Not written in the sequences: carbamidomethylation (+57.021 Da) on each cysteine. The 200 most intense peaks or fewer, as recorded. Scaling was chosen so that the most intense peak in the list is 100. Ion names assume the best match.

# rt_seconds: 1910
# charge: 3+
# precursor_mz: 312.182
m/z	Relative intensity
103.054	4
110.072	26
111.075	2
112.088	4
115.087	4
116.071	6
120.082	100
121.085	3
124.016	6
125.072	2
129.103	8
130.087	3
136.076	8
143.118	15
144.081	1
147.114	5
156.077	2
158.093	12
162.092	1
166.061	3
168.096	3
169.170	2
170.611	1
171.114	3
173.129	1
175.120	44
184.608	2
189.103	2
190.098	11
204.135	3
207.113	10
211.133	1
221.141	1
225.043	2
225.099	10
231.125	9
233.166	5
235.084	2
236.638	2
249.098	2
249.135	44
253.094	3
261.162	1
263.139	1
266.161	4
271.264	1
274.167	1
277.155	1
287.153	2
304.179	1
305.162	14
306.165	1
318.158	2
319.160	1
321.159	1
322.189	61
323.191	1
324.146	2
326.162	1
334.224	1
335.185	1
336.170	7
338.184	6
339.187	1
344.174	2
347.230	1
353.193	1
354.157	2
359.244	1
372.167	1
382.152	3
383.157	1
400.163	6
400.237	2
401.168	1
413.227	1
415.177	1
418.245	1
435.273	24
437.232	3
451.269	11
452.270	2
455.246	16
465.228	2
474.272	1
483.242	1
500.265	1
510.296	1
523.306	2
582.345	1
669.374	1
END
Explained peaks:
m/z 175.12: y1
m/z 322.19: y2
m/z 435.27: y3
m/z 582.35: y4
m/z 669.37: y5
m/z 266.16: b2
m/z 353.19: b3
m/z 500.27: b4
m/z 158.09: y1-NH3
m/z 304.18: y2-H2O
m/z 305.16: y2-NH3
m/z 418.25: y3-NH3
m/z 249.14: b2-NH3
m/z 125.07: b2-NH3++
m/z 336.17: b3-NH3
m/z 168.10: b3-H2O++
m/z 483.24: b4-NH3
m/z 225.10: int. HS
m/z 233.17: int. FL-CO
m/z 261.16: int. FL
m/z 354.16: int. HSF-H2O
m/z 372.17: int. HSF
m/z 110.07: imm(H)
m/z 112.09: imm(R-NH3)
m/z 120.08: imm(F)
m/z 111.08: imm(H) iso1
m/z 121.09: imm(F) iso1
m/z 306.17: y2-NH3 iso1
m/z 323.19: y2 iso1
Call: KHSFLFR 0.99
Calculated monoisotopic mass: 933.5185 Da
Share of listed intensity explained: 65%
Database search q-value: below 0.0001

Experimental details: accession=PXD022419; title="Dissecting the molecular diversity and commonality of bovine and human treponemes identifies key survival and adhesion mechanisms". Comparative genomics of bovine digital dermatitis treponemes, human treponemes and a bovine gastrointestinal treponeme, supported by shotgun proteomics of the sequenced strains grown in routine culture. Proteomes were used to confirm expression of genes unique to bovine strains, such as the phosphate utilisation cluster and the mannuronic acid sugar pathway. Cleaved with trypsin. Measurements were performed with Q Exactive as the instrument.